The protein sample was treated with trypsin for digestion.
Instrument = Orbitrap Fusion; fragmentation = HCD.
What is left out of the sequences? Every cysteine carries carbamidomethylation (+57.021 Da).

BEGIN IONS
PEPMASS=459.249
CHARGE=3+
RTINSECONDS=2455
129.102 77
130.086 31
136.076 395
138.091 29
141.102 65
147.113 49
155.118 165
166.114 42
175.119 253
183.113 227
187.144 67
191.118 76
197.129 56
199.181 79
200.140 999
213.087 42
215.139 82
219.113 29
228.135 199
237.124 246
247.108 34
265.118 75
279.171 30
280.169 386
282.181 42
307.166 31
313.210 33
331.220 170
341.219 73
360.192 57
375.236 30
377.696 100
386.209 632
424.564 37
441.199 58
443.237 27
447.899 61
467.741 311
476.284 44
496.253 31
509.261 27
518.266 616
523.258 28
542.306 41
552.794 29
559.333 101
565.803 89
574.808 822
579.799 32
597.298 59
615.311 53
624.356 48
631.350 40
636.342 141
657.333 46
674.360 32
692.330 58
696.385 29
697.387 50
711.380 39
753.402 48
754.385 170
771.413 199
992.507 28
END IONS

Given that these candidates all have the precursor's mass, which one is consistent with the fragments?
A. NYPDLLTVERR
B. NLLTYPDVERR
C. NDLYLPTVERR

Pick B, NLLTYPDVERR. Number of matched b and y ions: 6 for A, 14 for B and 6 for C.

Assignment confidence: confident
Assignments:
136.076 immonium Y
166.114 y(2) 2+
175.119 y(1)
187.144 int LT-CO
197.129 int LT-H2O
200.140 a(2)
213.087 int PD
215.139 int LT
228.135 b(2)
237.124 int TY-CO
247.108 int TY-H2O
265.118 int TY
280.169 y(4) 2+
313.210 y(2)-H2O
331.220 y(2)
341.219 b(3)
377.696 y(6)-NH3 2+
386.209 y(6) 2+
441.199 int PDVE
443.237 y(3)-NH3
467.741 y(7) 2+
509.261 y(8)-H2O 2+
518.266 y(8) 2+
542.306 y(4)-NH3
559.333 y(4)
565.803 y(9)-H2O 2+
574.808 y(9) 2+
597.298 int PDVER
631.350 y(10) 2+
657.333 y(5)-NH3
674.360 y(5)
753.402 y(6)-H2O
754.385 y(6)-NH3
771.413 y(6)